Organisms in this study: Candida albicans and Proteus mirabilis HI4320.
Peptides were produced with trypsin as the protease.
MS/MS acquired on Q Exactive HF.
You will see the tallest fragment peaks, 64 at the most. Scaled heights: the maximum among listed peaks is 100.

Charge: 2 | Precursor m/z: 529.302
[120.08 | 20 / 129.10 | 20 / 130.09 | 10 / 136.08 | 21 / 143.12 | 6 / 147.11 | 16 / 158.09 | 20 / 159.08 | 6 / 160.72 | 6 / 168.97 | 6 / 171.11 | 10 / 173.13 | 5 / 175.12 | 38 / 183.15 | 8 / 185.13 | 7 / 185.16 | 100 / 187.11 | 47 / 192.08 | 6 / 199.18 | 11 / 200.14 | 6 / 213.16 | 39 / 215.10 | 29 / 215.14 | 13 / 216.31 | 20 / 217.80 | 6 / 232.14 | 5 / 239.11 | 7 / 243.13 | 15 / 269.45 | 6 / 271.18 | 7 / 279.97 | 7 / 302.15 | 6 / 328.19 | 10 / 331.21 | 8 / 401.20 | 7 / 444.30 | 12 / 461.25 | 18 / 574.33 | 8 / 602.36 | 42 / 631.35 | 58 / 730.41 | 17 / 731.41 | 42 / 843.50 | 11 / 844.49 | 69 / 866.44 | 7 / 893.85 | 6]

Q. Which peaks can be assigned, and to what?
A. 175.12 (y1 +R); 232.14 (y2 +G); 461.25 (y5 +AAS); 574.33 (y6 +I); 631.35 (y7 +G); 730.41 (y8 +V); 843.50 (y9 +L); 215.10 (b2 +DV); 328.19 (b3 +L); 158.09 (y1-NH3); 302.15 (y3-NH3); 187.11 (a2)

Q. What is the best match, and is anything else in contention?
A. DVLVGIAASGR (99%)

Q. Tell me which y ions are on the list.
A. y1, y2, y5, y6, y7, y8 and y9.

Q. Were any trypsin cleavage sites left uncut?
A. The peptide contains none.

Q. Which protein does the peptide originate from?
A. Phosphosugar binding/isomerase (murQ_1, A0A379EZY3, Proteus mirabilis), residues 54 to 64; number of other genes with the same peptide: 2.